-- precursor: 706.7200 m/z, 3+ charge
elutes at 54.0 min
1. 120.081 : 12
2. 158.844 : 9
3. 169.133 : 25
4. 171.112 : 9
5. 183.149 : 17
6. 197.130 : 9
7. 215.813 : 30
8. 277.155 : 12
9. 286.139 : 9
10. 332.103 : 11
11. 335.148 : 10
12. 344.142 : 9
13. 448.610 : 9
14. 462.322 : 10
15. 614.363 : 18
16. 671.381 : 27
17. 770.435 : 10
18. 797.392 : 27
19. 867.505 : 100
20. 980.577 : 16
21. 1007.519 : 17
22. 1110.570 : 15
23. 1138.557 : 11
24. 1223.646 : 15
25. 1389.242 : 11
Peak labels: internal LG 171.112, y6 614.363, y7 671.381, b9 797.392, y9 867.505, y10 980.577, b11 1007.519, a12 1110.570, b12 1138.557
Peptide: GAPARDTGAPIMIPVGPATLGR
Confidence: strong, 90%
Calculated monoisotopic mass: 2117.1415 Da
Error: -1.6 ppm
Share of listed intensity explained: 54%
Backbone bonds with an ion: 6 of 21
Protein match: ATP synthase subunit beta (ALT_6873, A0AAN4PNT8)
Location: 111-132
Order not shown by the fragments: G1-A9, P10-I11, P14-V15, P17-R22

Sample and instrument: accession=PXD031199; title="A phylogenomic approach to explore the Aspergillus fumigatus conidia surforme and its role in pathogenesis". Sample conditions: material: conidial surface peptides (trypsin shaving); medium: potato dextrose agar. Proteolysis was carried out with trypsin. MS used: Q Exactive HF.